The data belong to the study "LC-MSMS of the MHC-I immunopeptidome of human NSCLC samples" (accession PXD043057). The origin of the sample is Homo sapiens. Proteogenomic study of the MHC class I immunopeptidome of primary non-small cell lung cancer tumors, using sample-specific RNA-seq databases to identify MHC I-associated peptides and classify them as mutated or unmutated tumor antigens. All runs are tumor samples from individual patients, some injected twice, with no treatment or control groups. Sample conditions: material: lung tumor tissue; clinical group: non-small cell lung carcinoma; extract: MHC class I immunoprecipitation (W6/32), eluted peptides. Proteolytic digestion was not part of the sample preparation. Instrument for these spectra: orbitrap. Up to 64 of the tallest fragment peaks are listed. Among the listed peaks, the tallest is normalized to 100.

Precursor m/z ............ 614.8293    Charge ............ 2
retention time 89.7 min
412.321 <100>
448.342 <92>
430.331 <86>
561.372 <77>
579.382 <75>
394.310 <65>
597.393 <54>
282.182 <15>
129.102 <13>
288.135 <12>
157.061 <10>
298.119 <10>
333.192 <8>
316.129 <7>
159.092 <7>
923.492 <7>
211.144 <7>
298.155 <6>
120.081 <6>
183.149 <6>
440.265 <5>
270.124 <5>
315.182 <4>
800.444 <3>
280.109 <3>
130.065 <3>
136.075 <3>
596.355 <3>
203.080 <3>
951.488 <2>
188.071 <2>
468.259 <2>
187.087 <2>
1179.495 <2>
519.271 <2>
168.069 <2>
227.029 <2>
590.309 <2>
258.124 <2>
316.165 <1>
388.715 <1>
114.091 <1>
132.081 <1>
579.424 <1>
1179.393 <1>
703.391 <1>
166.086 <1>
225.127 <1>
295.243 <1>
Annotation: y_2 333.192 | y_3 519.271 | y_4 590.309 | y_5 703.391 | y_6 800.444 | b_2 316.129 | y_1-H2O 187.087 | y_2-H2O 315.182 | y_2-NH3 316.165 | b_2-H2O 298.119 | a_2 288.135 | imm. W 159.092
Sequences that fit:
* EWIPLAWKW | 90%
Mods: none; Precursor mass error: -0.0 ppm; Intensity explained: 8%; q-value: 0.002; Order not shown by the fragments: E1-W2, K8-W9